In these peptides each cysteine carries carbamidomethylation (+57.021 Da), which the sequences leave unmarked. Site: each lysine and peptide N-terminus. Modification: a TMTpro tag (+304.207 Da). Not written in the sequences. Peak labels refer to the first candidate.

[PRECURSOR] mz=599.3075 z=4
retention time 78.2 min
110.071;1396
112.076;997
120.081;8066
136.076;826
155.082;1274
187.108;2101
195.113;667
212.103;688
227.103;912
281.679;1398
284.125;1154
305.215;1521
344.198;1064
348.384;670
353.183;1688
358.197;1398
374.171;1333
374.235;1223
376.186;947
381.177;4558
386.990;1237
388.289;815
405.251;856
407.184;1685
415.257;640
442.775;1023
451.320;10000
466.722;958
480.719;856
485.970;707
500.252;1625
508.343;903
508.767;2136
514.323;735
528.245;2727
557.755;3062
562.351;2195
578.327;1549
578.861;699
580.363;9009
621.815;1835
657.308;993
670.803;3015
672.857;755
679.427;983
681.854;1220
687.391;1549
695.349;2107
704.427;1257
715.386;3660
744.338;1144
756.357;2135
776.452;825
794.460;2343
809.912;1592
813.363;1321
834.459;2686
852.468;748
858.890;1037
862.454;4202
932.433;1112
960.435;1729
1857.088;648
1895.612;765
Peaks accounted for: y1+ 451.320, y2+ 580.363, y3+ 679.427, y4+ 794.460, b4+ 813.363, b4++ 407.184, b5+ 960.435, b5++ 480.719, b7++ 557.755, b9++ 670.803, b10++ 744.338, y2-H2O+ 562.351, y2-H2O++ 281.679, y4-H2O+ 776.452, b3-H3PO4+ 578.327, b4-H3PO4+ 715.386, b4-H3PO4++ 358.197, b5-H3PO4+ 862.454, b7-H3PO4++ 508.767, b9-H3PO4++ 621.815, b10-H3PO4++ 695.349, a5+ 932.433, int. PG 155.082, int. PE 227.103, int. GPE 284.125, int. PEF 374.171, int. FLD 376.186, int. PGPE 381.177, int. PGPEF 528.245, H immonium 110.071, F immonium 120.081, cleaved tag 305.215
Call: S(+79.97)FGHFPGPEFLDVEK, 99%
PTMs: phosphorylation on S1
Chemical formula: C97[13C]14H163N20[15N]4O32P
Monoisotopic mass: 2393.1954 Da
Explained intensity: 70%
Cleavages seen: 9 of 14
Stretches of unproven order: S1-H4, P6-G7, P8-E9

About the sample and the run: Origin (species): Homo sapiens. Experimental condition: strain: HEC-50B; material: cells; time: 12 days culture; extract: phosphopeptides (Fe-NTA enrichment); mixed conditions: wild type and MAPK14 knockout, 2D monolayer and 3D spheroid; fraction: 3. The proteins were cleaved with trypsin. Spectra from Orbitrap Exploris 480, fragmentation method HCD.